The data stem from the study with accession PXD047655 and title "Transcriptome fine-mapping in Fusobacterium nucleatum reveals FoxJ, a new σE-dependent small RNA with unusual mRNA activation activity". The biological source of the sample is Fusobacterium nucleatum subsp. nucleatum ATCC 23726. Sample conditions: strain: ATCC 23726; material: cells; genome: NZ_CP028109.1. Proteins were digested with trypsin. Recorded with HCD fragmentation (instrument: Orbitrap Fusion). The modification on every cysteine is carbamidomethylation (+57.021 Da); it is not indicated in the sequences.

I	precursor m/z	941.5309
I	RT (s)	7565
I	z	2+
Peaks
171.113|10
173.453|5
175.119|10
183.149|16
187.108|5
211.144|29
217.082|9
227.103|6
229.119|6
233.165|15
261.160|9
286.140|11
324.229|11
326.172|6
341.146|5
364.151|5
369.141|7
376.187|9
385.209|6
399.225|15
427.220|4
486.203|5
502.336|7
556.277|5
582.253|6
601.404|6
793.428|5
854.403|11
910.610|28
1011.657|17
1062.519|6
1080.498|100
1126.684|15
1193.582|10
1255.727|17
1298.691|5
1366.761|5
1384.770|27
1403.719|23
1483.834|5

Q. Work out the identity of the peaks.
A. y1+ 175.119 | y4+ 502.336 | y5+ 601.404 | y8+ 910.610 | y9+ 1011.657 | y10+ 1126.684 | y11+ 1255.727 | y12+ 1384.770 | y13+ 1483.834 | b2+ 171.113 | b4+ 399.225 | y12-H2O+ 1366.761 | int(GLD) 286.140 | int(GLDV) 385.209 | int(DTPL) 427.220

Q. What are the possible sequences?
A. LGLDVEEDTPLVVIITR - 0.98

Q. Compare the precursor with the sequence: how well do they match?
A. Computed m/z 941.5302, giving +0.7 ppm error.

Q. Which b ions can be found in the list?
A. b2 and b4.

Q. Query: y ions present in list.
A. y1, y4, y5, y8, y9, y10, y11, y12 and y13.

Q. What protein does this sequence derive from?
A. Glycogen synthase (glgA, D5RDM1), residues 269 to 285.